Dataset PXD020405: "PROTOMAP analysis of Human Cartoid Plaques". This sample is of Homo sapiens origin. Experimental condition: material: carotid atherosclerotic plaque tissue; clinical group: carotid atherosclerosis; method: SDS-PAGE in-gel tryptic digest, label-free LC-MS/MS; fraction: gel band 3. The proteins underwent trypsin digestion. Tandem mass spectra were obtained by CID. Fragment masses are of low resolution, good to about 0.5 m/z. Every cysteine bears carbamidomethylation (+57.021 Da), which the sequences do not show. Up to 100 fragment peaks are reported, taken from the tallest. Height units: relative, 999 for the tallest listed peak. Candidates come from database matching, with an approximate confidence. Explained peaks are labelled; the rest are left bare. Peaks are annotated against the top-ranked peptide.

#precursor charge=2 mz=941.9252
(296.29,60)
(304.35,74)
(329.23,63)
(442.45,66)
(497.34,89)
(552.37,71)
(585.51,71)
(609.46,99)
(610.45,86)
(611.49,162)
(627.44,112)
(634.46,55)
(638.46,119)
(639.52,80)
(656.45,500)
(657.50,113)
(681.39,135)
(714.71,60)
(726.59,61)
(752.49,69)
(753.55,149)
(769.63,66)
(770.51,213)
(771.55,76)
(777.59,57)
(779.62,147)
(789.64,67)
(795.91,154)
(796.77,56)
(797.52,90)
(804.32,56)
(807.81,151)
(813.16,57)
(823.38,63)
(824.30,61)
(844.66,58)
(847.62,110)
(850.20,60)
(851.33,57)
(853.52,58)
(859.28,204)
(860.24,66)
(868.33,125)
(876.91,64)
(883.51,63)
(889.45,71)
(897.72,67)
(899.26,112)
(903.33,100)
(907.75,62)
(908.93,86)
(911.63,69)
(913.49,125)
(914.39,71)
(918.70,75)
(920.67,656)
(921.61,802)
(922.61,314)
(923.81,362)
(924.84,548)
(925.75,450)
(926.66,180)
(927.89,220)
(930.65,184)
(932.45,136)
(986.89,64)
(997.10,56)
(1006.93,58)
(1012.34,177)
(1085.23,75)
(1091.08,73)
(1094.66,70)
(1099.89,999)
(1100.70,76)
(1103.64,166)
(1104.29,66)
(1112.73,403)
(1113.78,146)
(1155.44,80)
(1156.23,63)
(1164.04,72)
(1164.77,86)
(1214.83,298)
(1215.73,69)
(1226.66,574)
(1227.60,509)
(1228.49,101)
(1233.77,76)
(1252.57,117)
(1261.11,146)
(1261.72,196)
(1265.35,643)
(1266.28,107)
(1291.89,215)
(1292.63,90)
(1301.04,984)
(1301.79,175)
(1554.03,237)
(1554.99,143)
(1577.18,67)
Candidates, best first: no reliable match
Observed mass: 1881.836 Da